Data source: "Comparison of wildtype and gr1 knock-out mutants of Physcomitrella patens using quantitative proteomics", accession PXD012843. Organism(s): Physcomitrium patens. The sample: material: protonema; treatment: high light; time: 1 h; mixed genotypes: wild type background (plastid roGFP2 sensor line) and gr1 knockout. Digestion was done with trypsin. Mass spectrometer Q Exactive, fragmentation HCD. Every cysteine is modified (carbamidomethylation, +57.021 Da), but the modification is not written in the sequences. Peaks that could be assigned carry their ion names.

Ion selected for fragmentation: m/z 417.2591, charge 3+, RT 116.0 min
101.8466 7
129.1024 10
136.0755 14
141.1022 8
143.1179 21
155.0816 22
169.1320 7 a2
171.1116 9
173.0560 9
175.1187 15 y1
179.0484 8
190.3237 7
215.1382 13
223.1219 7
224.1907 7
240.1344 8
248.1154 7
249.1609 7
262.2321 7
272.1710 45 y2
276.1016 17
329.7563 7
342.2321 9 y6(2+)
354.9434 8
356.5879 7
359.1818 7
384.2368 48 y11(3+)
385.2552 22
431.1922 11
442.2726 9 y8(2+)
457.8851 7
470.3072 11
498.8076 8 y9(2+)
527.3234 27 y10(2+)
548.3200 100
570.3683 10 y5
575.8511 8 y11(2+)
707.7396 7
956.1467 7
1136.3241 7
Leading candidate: VPGIAELGLKPR (confident)
Chemical formula: C57H100N16O15
Calculated mass: 1248.7554 Da
Mass error: +0.1 ppm
Intensity explained: 32%
Bond coverage: 8 of 11
Source protein: Uncharacterized protein (LOC112284966, A0A2K1KBG9)
Location: 294-305
Species: Physcomitrium patens
Order not shown by the fragments: A5-E6, G8-K10